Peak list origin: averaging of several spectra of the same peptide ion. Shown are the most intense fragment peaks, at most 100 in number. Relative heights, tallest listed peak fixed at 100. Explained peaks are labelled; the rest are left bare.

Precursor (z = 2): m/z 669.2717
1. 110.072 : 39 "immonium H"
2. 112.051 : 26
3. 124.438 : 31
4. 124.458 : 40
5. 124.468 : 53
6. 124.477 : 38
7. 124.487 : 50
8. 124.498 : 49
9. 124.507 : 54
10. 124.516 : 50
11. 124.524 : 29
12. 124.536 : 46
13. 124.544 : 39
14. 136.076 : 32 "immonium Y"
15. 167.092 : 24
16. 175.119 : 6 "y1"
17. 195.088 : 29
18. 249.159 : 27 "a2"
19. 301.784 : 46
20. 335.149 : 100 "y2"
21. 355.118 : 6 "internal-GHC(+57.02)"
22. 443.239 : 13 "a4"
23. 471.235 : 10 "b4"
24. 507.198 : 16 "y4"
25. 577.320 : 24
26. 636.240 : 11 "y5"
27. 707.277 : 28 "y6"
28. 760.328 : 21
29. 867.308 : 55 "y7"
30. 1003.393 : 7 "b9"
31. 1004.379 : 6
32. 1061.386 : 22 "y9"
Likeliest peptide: LYGHC(+57.02)AEGDC(+57.02)R
Confidence in the match: high
Molecular formula: C53H80N18O19S2
Explained intensity: 36%
Taxon: Escherichia coli
Stretches of unproven order: L1-Y2, G3-H4, G8-D9

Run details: Origin (species): Escherichia coli. Fragmentation | HCD.